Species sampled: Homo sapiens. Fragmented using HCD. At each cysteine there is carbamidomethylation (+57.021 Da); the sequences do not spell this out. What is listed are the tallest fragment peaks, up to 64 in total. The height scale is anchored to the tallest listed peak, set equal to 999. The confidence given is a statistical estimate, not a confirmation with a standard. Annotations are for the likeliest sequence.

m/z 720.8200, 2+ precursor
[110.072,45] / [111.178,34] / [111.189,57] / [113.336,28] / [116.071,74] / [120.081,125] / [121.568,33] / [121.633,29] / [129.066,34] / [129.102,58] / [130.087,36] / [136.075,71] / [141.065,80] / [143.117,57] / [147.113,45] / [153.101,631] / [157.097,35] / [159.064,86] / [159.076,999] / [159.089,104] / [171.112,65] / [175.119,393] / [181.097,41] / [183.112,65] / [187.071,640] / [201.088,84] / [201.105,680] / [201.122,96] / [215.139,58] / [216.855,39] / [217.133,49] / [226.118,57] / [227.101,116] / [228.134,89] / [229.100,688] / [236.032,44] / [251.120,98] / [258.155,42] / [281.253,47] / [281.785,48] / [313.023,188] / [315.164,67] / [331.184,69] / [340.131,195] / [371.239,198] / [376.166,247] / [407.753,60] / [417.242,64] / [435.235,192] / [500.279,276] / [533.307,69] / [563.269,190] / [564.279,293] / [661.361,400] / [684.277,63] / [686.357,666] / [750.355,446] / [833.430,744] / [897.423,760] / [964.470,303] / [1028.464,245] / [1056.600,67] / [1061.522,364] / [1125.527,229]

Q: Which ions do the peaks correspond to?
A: y1 +R (175.12); y3 +IM[+15.9949] (435.24); y4 +E (564.28); y5 +W (750.36); y6 +F (897.42); y7 +M (1028.46); y8 +P (1125.53); y8++ (563.27); b2 +DA (187.07); y2-CH4SO (258.16); y3-CH4SO (371.24); y4-CH4SO (500.28); y5-CH4SO (686.36); y6-CH4SO (833.43); y7-CH4SO (964.47); y8-CH4SO (1061.52); a2 (159.08); int PMF (376.17); immonium F (120.08)

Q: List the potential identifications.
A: DAEPMFWEIM[+15.9949]R (strong)

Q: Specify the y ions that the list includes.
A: y1, y3, y4, y5, y6, y7 and y8.

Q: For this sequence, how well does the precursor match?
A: Computed m/z 720.8180, giving +2.8 ppm error.